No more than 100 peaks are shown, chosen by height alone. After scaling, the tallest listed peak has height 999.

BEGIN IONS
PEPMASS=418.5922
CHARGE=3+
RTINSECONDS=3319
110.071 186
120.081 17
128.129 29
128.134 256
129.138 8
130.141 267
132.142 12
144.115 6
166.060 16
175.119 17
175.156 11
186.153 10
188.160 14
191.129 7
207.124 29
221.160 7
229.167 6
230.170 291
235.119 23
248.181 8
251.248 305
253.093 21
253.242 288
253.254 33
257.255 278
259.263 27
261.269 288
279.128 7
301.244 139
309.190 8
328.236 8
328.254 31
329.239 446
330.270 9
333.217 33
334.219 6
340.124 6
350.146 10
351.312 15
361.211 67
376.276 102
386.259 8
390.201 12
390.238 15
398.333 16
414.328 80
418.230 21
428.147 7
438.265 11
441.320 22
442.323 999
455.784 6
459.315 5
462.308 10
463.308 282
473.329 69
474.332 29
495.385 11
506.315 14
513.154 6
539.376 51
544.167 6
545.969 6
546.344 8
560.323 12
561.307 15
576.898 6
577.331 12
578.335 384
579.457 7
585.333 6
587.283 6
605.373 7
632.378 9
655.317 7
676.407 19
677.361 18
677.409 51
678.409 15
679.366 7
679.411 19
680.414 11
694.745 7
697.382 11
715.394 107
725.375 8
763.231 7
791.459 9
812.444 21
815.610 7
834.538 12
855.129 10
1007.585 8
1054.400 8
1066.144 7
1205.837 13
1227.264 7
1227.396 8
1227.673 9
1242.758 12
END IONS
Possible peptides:
1) (+229.16)-VLPHDSK(+229.16) | 99%
Precursor mass error: +0.2 ppm
Intensity explained: 64%
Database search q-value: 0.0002
Organism: Mytilus galloprovincialis
Neutral mass: 1252.755 Da
Stretches of unproven order: none
Fragment annotation:
110.071  imm. H
128.129  tag reporter
128.134  tag reporter
129.138  tag reporter
130.141  tag reporter
207.124  int. PH-CO
230.170  whole tag
235.119  int. PH
253.093  int. HD
301.244  a(1)
329.239  b(1)
340.124  int. HDS
350.146  int. PHD
376.276  y(1)
414.328  a(2)
442.323  b(2)
463.308  y(2)
539.376  b(3)
560.323  y(3)-H2O
561.307  y(3)-NH3
578.335  y(3)
697.382  y(4)-H2O
715.394  y(4)
791.459  b(5)
812.444  y(5)

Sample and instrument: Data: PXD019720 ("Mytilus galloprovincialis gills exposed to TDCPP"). The biological source of the sample is Mytilus galloprovincialis. Protease used: trypsin. Run on LTQ Orbitrap Elite.